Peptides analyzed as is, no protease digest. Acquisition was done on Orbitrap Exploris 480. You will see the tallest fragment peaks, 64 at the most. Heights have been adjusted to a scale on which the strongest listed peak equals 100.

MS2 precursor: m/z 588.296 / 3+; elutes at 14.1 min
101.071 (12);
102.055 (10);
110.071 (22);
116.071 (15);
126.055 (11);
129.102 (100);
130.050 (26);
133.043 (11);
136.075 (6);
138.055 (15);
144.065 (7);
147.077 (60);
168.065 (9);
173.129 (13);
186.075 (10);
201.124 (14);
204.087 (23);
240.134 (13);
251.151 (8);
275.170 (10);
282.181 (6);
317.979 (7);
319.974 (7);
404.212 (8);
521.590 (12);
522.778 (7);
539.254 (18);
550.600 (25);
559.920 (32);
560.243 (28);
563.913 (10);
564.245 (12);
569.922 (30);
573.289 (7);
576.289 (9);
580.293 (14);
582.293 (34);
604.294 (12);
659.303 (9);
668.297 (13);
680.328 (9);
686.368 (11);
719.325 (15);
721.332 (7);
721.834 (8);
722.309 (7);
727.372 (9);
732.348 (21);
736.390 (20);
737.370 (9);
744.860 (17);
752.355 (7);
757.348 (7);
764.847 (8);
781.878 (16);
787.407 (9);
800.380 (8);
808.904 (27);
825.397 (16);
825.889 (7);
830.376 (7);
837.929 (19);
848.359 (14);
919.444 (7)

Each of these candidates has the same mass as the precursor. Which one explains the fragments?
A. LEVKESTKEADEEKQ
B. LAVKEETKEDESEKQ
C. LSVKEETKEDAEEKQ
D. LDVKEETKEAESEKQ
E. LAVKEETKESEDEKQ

Answer: C
b and y ions that find a matching peak: 13 for A, 7 for B, 19 for C, 7 for D and 7 for E.

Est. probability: 0.99
Annotation: Imm-Q (101.071) | Imm-E (102.055) | y1-NH3 (130.050) | y1 (147.077) | a2 (173.129) | b2 (201.124) | y2 (275.170) | b3-H2O (282.181) | y3 (404.212) | y13(3+) (521.590) | b9(2+) (522.778) | y9(2+) (539.254) | y14(3+) (550.600) | b10(2+) (580.293) | precursor-H2O(3+) (582.293) | y5 (604.294) | y11-H2O(2+) (659.303) | y11(2+) (668.297) | b12(2+) (680.328) | b6 (686.368) | y6 (719.325) | y12(2+) (732.348) | b13(2+) (744.860) | y13(2+) (781.878) | b7 (787.407) | b14-NH3(2+) (800.380) | b14(2+) (808.904) | y14(2+) (825.397) | y7 (848.359)